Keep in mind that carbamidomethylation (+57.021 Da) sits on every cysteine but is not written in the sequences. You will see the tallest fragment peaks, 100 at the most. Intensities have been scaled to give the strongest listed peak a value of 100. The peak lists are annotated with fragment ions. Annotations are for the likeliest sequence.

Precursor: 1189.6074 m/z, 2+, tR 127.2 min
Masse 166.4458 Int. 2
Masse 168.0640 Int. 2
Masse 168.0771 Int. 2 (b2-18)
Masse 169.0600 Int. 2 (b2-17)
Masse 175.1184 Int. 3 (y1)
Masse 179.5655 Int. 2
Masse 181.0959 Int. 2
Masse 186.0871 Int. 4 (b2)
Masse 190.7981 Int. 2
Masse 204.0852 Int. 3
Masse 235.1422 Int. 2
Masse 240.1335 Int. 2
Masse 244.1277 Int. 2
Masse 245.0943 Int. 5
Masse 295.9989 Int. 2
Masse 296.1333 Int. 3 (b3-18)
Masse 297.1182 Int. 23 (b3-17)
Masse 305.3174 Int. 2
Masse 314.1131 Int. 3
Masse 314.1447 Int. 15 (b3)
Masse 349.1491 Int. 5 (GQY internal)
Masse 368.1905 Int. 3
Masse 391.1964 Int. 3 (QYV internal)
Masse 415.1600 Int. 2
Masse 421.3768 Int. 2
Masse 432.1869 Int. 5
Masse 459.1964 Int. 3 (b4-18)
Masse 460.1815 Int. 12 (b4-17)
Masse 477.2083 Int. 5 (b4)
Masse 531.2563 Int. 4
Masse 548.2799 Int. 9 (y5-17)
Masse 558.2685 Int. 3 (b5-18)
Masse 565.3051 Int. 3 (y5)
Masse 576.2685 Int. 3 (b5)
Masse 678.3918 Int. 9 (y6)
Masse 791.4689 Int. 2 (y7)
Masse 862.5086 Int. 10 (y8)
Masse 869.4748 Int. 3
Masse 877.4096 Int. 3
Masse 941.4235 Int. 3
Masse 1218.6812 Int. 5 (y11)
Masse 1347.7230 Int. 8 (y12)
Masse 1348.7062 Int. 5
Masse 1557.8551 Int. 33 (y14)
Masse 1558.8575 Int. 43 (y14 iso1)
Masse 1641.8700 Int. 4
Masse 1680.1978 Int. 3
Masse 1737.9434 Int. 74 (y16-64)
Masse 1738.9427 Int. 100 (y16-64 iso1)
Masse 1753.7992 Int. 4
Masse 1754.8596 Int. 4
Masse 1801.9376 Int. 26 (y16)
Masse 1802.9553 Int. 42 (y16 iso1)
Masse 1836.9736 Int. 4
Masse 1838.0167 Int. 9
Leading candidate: QGQYVPM[Oxidation]PIEEQVAIIYAGVR at M+1
P(correct): 0.85
Competing matches: something else [0.15]
Modifications: oxidation on M7
Theoretical neutral mass: 2376.2148 Da
Share of listed intensity explained: 83%
Cleavages seen: 12 of 20
Neutral mass: 2377.200 Da (M+1 peak)

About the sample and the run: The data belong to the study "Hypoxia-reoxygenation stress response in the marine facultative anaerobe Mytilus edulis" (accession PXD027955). Organism: Mytilus edulis. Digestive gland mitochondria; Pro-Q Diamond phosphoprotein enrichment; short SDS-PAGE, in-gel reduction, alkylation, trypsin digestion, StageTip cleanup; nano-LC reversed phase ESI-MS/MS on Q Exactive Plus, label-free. Protein digestion was performed with trypsin.